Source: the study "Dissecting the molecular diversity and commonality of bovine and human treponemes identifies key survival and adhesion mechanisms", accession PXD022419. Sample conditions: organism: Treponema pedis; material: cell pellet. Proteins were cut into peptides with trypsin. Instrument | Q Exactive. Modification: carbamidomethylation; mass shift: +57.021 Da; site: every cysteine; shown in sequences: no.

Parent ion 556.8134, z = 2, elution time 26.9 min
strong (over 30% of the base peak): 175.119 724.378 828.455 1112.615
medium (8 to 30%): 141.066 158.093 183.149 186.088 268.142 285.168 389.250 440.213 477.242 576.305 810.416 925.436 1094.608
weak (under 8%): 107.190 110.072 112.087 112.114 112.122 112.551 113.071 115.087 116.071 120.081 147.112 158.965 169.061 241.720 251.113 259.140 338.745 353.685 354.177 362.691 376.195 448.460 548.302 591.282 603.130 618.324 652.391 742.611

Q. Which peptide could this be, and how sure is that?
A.
1. QRPINDLTR - 95%

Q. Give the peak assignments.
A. 112.09 immonium R-NH3, 158.09 y1-NH3+, 175.12 y1+, 259.14 y2-NH3+, 268.14 b2-NH3+, 285.17 b2+, 353.69 b6-H2O++, 354.18 b6-NH3++, 362.69 b6++, 389.25 y3+, 440.21 int(PIND), 548.30 parent-NH3++, 618.32 y5+, 724.38 b6+, 828.46 y7+, 1112.62 parent+
Looks chimeric with: NADSFVTGSGR (2+), giving 186.09 b2+, 376.20 y4+, 477.24 y5+, 810.42 y8+, 925.44 y9+